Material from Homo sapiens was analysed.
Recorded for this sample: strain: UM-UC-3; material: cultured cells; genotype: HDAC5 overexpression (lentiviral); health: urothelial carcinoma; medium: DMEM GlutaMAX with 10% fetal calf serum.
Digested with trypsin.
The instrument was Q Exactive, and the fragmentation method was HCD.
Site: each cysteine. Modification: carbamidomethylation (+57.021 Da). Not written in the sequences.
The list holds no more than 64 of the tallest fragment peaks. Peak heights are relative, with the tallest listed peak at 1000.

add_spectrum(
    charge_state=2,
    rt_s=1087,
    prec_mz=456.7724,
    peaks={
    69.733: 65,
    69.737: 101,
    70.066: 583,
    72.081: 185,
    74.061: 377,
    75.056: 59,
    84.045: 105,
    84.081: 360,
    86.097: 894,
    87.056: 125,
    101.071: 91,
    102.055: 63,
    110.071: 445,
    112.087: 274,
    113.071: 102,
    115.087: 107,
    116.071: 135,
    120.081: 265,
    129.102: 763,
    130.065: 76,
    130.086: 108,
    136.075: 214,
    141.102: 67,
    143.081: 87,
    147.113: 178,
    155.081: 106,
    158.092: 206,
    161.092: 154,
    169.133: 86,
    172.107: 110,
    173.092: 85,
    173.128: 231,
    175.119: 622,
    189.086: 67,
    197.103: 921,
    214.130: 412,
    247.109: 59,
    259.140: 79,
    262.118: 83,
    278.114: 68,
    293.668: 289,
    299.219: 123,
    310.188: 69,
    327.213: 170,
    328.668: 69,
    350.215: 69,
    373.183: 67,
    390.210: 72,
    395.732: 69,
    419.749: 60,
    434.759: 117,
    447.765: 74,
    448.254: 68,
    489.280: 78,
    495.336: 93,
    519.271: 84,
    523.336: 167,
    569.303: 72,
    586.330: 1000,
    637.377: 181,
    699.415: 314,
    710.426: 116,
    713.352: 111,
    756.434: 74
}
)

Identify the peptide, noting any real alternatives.
GRIPVNTR, probability 99%

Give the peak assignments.
imm(P) (70.066) | imm(V) (72.081) | imm(T) (74.061) | imm(L/I) (86.097) | imm(N) (87.056) | imm(R-NH3) (112.087) | y1-NH3 (158.092) | y1 (175.119) | b2-NH3 (197.103) | b2 (214.130) | y2-NH3 (259.140) | y5 2+ (293.668) | a3 (299.219) | b3-NH3 (310.188) | b3 (327.213) | y6 2+ (350.215) | y3-NH3 (373.183) | y3 (390.210) | y7-NH3 2+ (419.749) | precursor-H2O 2+ (447.765) | y4 (489.280) | a5 (495.336) | b5 (523.336) | y5-NH3 (569.303) | y5 (586.330) | b6 (637.377) | y6 (699.415)